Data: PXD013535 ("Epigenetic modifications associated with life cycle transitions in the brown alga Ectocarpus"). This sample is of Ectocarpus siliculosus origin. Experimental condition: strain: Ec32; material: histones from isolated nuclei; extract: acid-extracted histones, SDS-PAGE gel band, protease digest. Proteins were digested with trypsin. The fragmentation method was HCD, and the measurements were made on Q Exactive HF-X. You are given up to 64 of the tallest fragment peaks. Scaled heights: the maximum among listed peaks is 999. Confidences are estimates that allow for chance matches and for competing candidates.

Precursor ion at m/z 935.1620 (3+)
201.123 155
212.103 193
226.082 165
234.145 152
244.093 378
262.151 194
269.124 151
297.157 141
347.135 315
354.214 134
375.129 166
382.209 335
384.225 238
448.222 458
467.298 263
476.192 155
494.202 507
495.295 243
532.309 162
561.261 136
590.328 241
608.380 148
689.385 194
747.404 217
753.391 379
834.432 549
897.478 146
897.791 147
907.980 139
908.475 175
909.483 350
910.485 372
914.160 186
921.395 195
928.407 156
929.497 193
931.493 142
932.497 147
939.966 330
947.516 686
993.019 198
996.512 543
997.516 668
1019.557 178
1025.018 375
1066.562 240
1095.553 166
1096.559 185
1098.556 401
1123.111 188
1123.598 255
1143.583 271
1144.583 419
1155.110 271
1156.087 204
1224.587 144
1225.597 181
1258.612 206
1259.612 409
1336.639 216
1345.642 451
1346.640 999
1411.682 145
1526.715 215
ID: LPNGLLFGLPVVYDTDREDLKPGM(+15.99)K
Estimated confidence: 90%
Other candidates: -
Modified residues: oxidation on M24 | Bond coverage: 7 of 24 | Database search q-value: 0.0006 | Taxon: Ectocarpus siliculosus | Observed mass: 2802.464 Da
Annotation:
- 354.21: a4
- 382.21: b4
- 384.23: y4-CH4SO
- 448.22: y4
- 467.30: a5
- 495.30: b5
- 608.38: b6
- 929.50: parent-NH3 3+
- 939.97: y16 2+
- 993.02: y18-CH4SO 2+
- 996.51: y17 2+
- 1025.02: y18 2+
- 1066.56: y19-CH4SO 2+
- 1098.56: y19 2+
- 1155.11: y20 2+